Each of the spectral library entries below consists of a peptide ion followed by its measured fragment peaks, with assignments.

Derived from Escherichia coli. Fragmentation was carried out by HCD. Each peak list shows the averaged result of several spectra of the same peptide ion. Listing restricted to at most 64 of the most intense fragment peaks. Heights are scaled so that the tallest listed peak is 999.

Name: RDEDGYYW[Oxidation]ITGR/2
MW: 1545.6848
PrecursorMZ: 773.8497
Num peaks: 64
120.08 339
129.10 627
130.09 280
131.08 99 int. TG-CO
136.08 833 Y immonium
140.08 130
141.10 96
147.11 387
157.11 159 y1-H2O
158.09 264 y1-NH3
159.08 136 int. TG
159.09 155 W immonium
166.05 86
169.06 102
169.10 136
172.07 94
175.09 292
175.12 612 y1
183.08 118
186.09 186
187.07 145
197.13 135
200.10 154
210.03 121
212.10 107
213.09 145
215.11 181 y2-NH3
223.16 107
226.12 106
232.14 136 y2
249.12 109
255.11 90 b2-NH3
260.20 115
272.14 317 b2
275.17 142
283.10 154
286.14 118
295.65 91
300.13 136
316.16 272 y3-NH3
333.19 168 y3
374.17 102
384.15 89 b3-NH3
401.17 122 b3
429.25 93 y4-NH3
446.27 276 y4
472.25 91
491.25 89
499.18 185 b4-NH3
516.20 999 b4
574.24 88
736.29 106 b6
751.36 195
764.84 272 p-H2O^2+
765.34 408 p-NH3^2+
766.49 117
848.41 299
899.35 126 b7
975.49 100
1013.48 121 y8-H2O
1029.47 132
1031.50 407 y8
1101.42 197 b8
1106.63 188
How sure: 99%